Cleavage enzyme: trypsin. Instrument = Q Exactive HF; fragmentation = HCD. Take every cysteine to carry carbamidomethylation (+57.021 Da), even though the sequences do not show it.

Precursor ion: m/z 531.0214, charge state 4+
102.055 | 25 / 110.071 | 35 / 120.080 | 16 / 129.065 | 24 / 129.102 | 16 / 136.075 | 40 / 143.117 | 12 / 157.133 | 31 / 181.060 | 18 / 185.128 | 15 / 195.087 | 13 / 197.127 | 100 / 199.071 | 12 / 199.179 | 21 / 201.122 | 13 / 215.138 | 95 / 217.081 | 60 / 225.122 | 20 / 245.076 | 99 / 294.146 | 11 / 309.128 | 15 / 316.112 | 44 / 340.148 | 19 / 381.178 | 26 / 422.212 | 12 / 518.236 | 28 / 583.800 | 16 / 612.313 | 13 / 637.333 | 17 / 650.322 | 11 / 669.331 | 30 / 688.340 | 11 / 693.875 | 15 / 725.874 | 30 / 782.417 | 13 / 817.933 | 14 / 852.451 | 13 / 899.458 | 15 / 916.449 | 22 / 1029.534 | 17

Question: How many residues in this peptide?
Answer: Peptide length = 19 residues.

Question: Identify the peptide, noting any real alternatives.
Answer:
* EIDEALINGHIDIAVHSM(ox)K (99%)

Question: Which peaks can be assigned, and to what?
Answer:
a1	102.055
imm H	110.071
y1-18	129.102
internal AL-28	157.133
internal AL	185.128
internal GH	195.087
a2	215.138
internal DE-28	217.081
b2-18	225.122
internal DE	245.076
y2	294.146
internal NGH	309.128
internal DEA	316.112
b3-18	340.148
y3	381.178
internal INGH	422.212
y4	518.236
y10^2	583.800
y11^2	612.313
y12-64^2	637.333
y12^2	669.331
y6	688.340
y13-64^2	693.875
y13^2	725.874
y14^2	782.417
y15^2	817.933
y8-64	852.451
y8	916.449
y9	1029.534

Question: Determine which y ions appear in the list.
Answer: y2, y3, y4, y6, y8, y9, y10, y11, y12, y13, y14 and y15.

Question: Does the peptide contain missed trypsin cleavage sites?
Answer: None present.

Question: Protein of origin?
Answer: Porphobilinogen deaminase, chloroplastic (HEMC, Q43316, Arabidopsis thaliana), residues 138 to 156 (other genes whose proteins hold it: 1).